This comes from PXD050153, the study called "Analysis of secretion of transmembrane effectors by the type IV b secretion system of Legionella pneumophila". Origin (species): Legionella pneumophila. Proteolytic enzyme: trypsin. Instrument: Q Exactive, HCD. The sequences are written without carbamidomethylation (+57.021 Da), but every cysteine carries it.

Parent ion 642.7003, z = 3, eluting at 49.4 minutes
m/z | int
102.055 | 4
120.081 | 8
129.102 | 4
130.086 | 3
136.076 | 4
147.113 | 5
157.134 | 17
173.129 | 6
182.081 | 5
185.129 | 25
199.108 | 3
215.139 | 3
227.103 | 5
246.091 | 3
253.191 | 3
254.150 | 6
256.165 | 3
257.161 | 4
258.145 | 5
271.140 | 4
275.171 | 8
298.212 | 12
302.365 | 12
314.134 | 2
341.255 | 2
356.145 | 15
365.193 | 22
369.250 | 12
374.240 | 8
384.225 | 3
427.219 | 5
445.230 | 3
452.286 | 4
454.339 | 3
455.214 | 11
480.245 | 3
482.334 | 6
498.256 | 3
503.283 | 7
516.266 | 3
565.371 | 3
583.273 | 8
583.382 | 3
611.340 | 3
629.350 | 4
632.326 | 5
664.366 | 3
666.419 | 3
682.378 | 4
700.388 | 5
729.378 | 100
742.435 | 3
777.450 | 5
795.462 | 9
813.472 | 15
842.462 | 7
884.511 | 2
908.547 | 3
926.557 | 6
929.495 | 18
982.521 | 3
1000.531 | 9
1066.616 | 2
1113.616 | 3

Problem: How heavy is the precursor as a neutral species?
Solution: 1925.079 Da, found by subtracting 1.00728 from the m/z and multiplying the difference by 3.

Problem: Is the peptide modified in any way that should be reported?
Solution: No modification to report.

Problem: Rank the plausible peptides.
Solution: LALALTTELASLPEEVQK (firm)

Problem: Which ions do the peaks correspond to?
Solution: 147.113 is y1, 275.171 is y2, 374.240 is y3, 503.283 is y4, 632.326 is y5, 729.378 is y6, 365.193 is y6(2+), 842.462 is y7, 929.495 is y8, 1000.531 is y9, 1113.616 is y10, 185.129 is b2, 298.212 is b3, 369.250 is b4, 482.334 is b5, 583.382 is b6, 813.472 is b8, 926.557 is b9, 129.102 is y1-18, 130.086 is y1-17, 257.161 is y2-18, 258.145 is y2-17, 982.521 is y9-18, 565.371 is b6-18, 666.419 is b7-18, 795.462 is b8-18, 908.547 is b9-18, 1066.616 is b11-18, 157.134 is a2, 341.255 is a4, 454.339 is a5, 199.108 is internal-PE-28, 215.139 is internal-LT, 227.103 is internal-PE, 256.165 is internal-ALA, 356.145 is internal-PEE, 427.219 is internal-SLPE, 445.230 is internal-LTTE, 455.214 is internal-PEEV, 583.273 is internal-PEEVQ, 102.055 is imm. E